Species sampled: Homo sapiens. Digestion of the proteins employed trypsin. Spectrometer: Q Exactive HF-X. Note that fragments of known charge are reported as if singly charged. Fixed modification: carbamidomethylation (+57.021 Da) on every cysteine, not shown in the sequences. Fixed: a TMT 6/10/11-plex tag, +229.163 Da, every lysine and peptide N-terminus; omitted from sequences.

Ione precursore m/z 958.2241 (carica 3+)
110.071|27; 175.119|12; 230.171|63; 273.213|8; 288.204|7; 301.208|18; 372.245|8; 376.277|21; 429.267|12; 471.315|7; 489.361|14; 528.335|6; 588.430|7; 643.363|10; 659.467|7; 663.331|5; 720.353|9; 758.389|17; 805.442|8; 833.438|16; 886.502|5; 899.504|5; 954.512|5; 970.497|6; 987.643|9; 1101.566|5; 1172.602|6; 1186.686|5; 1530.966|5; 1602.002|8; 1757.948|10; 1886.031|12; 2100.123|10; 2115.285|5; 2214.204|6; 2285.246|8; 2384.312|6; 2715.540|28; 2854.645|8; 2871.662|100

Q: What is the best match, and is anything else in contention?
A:
* AQVDDLTEAVAAKDSQLAVLK (firm)

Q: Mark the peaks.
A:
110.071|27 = unknown; 175.119|12 = unknown; 230.171|63 = intact tag; 273.213|8 = a1; 288.204|7 = unknown; 301.208|18 = b1; 372.245|8 = unknown; 376.277|21 = y1; 429.267|12 = b2; 471.315|7 = unknown; 489.361|14 = y2; 528.335|6 = b3; 588.430|7 = y3; 643.363|10 = b4; 659.467|7 = y4; 663.331|5 = unknown; 720.353|9 = unknown; 758.389|17 = b5; 805.442|8 = unknown; 833.438|16 = unknown; 886.502|5 = unknown; 899.504|5 = unknown; 954.512|5 = b7-H2O; 970.497|6 = unknown; 987.643|9 = y7; 1101.566|5 = b8; 1172.602|6 = b9; 1186.686|5 = unknown; 1530.966|5 = y10; 1602.002|8 = y11; 1757.948|10 = unknown; 1886.031|12 = b14; 2100.123|10 = unknown; 2115.285|5 = y16; 2214.204|6 = b17; 2285.246|8 = b18; 2384.312|6 = b19; 2715.540|28 = unknown; 2854.645|8 = unknown; 2871.662|100 = unknown

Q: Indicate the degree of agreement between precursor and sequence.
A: Theory gives m/z 958.2248; the error is then -0.7 ppm.

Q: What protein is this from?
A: Golgin subfamily A member 5 (GOLGA5, Q8TBA6), residues 285 to 305.